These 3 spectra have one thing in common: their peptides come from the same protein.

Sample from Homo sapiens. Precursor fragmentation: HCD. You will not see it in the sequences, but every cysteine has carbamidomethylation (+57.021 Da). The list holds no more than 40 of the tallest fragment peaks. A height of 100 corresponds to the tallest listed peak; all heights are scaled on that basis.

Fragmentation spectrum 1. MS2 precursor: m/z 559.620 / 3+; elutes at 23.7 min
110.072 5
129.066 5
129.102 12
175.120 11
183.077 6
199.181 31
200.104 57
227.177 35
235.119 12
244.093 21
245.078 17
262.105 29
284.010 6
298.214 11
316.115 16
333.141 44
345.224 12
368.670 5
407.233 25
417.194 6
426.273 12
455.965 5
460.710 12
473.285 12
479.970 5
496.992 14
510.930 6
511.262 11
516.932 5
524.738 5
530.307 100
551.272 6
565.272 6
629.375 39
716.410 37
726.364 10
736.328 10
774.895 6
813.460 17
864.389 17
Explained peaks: 110.072: Imm-H | 129.066: b2 | 175.120: y1 | 235.119: internal PH | 245.078: internal ED | 345.224: y3 | 407.233: y8++ | 473.285: y4 | 516.932: y14+++ | 524.738: b10++ | 530.307: y5 | 565.272: b11-H2O++ | 629.375: y6 | 716.410: y7 | 726.364: y13++ | 736.328: internal PHKEDE | 774.895: y14++ | 813.460: y8 | 864.389: b8
Possible peptides:
  GAPHKEDEPSVGQVAR [near certain, 99%]

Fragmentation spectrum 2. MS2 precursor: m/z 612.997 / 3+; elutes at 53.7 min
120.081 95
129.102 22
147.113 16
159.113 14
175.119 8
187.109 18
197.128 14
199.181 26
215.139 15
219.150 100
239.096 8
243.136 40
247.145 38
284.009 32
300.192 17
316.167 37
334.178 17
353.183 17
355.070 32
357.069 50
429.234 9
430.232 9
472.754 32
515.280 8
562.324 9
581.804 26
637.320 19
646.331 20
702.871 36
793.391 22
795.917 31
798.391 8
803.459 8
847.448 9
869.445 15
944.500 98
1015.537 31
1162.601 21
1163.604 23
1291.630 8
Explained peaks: 120.081: Imm-F | 129.102: y1-H2O | 147.113: y1 | 159.113: internal SV-CO | 187.109: internal SV | 215.139: internal LE-CO | 219.150: a2 | 243.136: internal LE | 247.145: b2 | 300.192: internal SVL | 316.167: b3-H2O | 334.178: b3 | 429.234: internal SVLE | 472.754: y8++ | 581.804: y10++ | 637.320: y11-H2O++ | 646.331: y11++ | 702.871: y12++ | 795.917: y14++ | 847.448: y7 | 869.445: y15++ | 944.500: y8 | 1015.537: y9 | 1162.601: y10 | 1163.604: y10 M+1 | 1291.630: y11
Possible peptides:
  VFSVLEFAPSNHSFKK [near certain, 99%]

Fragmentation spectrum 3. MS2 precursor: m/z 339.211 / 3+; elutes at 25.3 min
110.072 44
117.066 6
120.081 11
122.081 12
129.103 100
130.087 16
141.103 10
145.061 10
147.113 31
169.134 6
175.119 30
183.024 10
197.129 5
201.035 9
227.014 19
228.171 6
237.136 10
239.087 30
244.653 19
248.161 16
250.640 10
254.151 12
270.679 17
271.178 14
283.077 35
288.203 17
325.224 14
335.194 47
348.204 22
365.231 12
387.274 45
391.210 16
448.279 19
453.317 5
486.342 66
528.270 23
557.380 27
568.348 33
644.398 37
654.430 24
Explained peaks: 117.066: a2 | 129.103: y1-H2O | 130.087: y1-NH3 | 145.061: b2 | 147.113: y1 | 248.161: y2 | 325.224: internal VKP | 335.194: y3 | 448.279: y4 | 568.348: b6 | 644.398: y6
Possible peptides:
  SGVKPVLSTK [near certain, 99%]

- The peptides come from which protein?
  (E3-independent) E2 ubiquitin-conjugating enzyme (UBE2O, Q9C0C9).

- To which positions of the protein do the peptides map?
  SGVKPVLSTK (280-289), GAPHKEDEPSVGQVAR (668-683), VFSVLEFAPSNHSFKK (928-943).

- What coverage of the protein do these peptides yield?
  42 of 1292 residues; coverage 3%.